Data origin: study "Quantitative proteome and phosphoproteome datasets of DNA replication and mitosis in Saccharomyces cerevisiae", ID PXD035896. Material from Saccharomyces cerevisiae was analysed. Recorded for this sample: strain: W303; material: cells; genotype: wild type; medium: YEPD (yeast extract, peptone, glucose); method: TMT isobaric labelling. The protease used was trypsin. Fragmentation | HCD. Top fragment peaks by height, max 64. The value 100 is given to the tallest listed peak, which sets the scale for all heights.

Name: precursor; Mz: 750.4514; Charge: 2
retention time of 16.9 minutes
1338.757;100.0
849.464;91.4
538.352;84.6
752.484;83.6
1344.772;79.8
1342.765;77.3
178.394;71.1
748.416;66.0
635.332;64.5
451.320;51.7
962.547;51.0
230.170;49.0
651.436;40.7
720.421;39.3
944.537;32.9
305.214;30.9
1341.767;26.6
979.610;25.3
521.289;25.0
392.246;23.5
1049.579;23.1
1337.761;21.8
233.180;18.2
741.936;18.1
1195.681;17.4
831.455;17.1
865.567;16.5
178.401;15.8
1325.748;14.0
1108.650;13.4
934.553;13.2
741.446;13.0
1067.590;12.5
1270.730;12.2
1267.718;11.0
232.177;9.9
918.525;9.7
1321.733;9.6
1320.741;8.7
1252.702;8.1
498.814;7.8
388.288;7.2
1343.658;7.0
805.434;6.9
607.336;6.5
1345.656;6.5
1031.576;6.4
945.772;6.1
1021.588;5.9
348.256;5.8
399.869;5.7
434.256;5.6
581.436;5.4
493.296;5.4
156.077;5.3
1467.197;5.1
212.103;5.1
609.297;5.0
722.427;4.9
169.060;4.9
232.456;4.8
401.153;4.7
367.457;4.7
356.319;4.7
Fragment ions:
305.21 whole tag
392.25 b1
451.32 y1
493.30 a2
521.29 b2
538.35 y2
607.34 a3
635.33 b3
651.44 y3
720.42 a4
741.45 precursor-H2O^2+
741.94 precursor-NH3^2+
748.42 b4
752.48 y4
831.46 b5-H2O
849.46 b5
865.57 y5
934.55 a6
944.54 b6-H2O
962.55 b6
979.61 y6
1021.59 a7
1031.58 b7-H2O
1049.58 b7
1108.65 y7
Sequence: (tmtpro)-SENITISK(tmtpro) 99%
Modified residues: a TMTpro tag on the N-terminus and a TMTpro tag on K8 | Molecular formula: C53[13C]14H116N12[15N]4O21 | Error: +2.0 ppm | Matched intensity: 55% | Bond coverage: 7 of 7 | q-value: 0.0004 | Protein's organism: Saccharomyces cerevisiae | Precursor neutral mass: 1498.888 Da | Order not fixed by the main ion series: none